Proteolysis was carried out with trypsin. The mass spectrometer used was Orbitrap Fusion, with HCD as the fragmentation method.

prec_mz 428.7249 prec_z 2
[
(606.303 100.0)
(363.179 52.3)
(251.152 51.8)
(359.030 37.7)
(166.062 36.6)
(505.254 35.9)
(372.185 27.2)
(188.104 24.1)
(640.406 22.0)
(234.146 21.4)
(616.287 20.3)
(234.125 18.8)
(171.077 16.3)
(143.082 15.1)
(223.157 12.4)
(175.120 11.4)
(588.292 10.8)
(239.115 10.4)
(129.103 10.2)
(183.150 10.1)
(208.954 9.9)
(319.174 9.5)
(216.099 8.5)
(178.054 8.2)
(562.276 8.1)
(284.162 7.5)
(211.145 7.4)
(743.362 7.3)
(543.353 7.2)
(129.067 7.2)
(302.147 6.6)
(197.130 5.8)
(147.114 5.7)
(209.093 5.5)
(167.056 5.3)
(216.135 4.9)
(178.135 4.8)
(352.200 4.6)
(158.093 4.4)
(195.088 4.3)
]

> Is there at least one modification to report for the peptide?
No reportable modification.

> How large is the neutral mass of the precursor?
Neutral mass: 855.435 Da; formula: (m/z − 1.00728) × 2.

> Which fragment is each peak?
y_1-NH3 (158.093); y_1 (175.120); a_2 (223.157); HT internal (239.115); b_2 (251.152); y_3-NH3 (302.147); y_3 (319.174); b_3 (352.200); y_6-H2O++ (363.179); y_6++ (372.185); y_4 (505.254); y_5-H2O (588.292); y_5 (606.303); y_6 (743.362)

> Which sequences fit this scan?
1. IHTWGSR: 99%